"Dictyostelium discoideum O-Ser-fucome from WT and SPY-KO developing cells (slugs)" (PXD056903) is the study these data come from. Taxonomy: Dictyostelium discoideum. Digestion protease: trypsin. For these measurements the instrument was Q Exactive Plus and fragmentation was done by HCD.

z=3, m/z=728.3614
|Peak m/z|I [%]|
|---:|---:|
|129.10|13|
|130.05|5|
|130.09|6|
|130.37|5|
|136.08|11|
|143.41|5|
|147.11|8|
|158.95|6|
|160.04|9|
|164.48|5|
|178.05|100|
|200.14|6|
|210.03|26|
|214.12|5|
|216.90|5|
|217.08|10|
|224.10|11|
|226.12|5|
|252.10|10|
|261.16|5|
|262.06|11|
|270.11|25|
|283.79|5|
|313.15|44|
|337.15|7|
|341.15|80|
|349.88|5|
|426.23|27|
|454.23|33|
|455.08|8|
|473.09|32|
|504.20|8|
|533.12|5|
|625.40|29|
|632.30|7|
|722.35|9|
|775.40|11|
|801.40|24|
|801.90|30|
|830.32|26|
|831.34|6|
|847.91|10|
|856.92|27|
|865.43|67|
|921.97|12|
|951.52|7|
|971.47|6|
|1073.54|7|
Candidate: (-17.03)-QSAAIQTDVNVANKQNQENK
Match probability: 90%
Mods: cyclisation to pyroglutamate on the N-terminus | Elemental formula: C89H147N29O35 | Calculated monoisotopic mass: 2182.0614 Da | Precursor error: +0.4 ppm | Matched intensity: 53% | Bond coverage: 8 of 19 | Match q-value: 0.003 | Protein match: Uncharacterized protein (DDB_G0274265, Q86AU2) | Position in protein: 421-440 | Taxon: Dictyostelium discoideum
Matched peaks: y1-H2O (129.10), y1-NH3 (130.09), y1 (147.11), b3-H2O (252.10), y2 (261.16), b3 (270.11), a4 (313.15), b4 (341.15), a5 (426.23), b5 (454.23), y5 (632.30), p-H2O+++ (722.35), y14++ (801.40), y14++ M+1 (801.90), y15-NH3++ (856.92), y15++ (865.43), y16++ (921.97), y9 (1073.54)